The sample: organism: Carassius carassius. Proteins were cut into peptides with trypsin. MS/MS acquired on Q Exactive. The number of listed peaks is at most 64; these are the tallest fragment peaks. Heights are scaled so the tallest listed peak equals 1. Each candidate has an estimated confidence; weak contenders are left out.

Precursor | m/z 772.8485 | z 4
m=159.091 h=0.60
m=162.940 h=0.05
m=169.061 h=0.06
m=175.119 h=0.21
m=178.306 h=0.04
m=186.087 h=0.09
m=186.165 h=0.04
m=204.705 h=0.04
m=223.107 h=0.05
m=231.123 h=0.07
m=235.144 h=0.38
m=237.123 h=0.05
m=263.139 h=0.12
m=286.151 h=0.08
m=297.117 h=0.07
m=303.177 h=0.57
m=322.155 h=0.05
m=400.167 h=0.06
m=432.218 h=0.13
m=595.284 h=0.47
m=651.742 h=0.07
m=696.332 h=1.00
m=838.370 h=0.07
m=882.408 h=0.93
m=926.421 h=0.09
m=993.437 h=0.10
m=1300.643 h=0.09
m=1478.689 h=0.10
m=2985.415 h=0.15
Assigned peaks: y(1) +R (175.119), y(2) +Q (303.177), y(3) +E (432.218), y(4) +Y (595.284), y(5) +T (696.332), y(6) +W (882.408), b(2) +VY (263.139), y(2)-NH3 (286.151), y(7)-NH3 (993.437), b(7)-H2O (926.421), a(2) (235.144), internal GQ (186.087), immonium W (159.091)
Candidate peptides:
- VYWDDKHINDLEDSYGQQWTYEQR: 90%
Elemental formula: C138H190N36O46 | Calculated mass: 3087.3635 Da | Mass error: +0.5 ppm | Bond coverage: 7 of 23 | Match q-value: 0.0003 | Residues whose order the peaks leave open: V1-Y2, W3-Q18